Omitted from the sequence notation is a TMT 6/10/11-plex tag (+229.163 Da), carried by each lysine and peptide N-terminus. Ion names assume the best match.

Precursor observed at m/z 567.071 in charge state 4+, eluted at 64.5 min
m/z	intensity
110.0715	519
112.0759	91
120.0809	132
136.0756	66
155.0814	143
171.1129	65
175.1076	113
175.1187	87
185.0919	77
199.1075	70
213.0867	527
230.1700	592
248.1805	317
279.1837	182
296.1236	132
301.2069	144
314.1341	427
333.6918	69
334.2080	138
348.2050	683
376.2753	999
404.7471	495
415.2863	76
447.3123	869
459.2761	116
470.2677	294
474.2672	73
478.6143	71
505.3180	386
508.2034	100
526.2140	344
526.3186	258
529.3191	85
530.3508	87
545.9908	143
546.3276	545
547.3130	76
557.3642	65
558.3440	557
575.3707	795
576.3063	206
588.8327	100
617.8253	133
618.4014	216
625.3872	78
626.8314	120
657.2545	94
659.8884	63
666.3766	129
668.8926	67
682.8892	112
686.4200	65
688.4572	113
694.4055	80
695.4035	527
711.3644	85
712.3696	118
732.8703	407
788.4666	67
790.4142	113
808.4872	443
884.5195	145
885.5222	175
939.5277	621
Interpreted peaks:
376.2753	y1+
447.3123	y2+
575.3707	y3+
348.2050	b4++
939.5277	b6+
230.1700	intact tag
558.3440	b3+
695.4035	b4+
213.0867	PD internal
110.0715	imm H
404.7471	b5++
808.4872	b5+
314.1341	PDT internal
732.8703	b11++
526.2140	PDTPD internal
470.2677	b6++
576.3063	b8++
617.8253	b9-H2O++
296.1236	PDT-H2O internal
626.8314	b9++
459.2761	b2+
688.4572	y4+
530.3508	a3+
185.0919	PD-CO internal
199.1075	TP internal
557.3642	y3-H2O+
171.1129	TP-CO internal
Candidates, best first:
- TQVHIMPDTPDIIQAK [confident]
PTMs: only the fixed ones | Chemical formula: C95[13C]8H171N23[15N]2O29S | Backbone bonds with an ion: 12 of 15 | Source protein: Nebulin (NEB, F6U1P4) | Protein positions: 2485-2500 | Order not shown by the fragments: T1-Q2, P7-D8, P10-D11
Another precursor seems to contribute: APQVSTPTLVEIGR (3+, m/z 566.33): y1+ 175.1187, y4+ 474.2672, b3+ 526.3186, b4+ 625.3872, y6+ 686.4200, y8+ 884.5195

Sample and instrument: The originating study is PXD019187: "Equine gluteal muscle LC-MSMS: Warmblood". The sample was taken from Equus caballus. Recorded for this sample: strain: Warmblood; material: gluteus medius muscle; mixed groups: myofibrillar myopathy and control horses in one TMT10 set; extract: RIPA buffer protein extract, tryptic peptides. Proteins were cut into peptides with trypsin. Spectra were acquired on Q Exactive HF.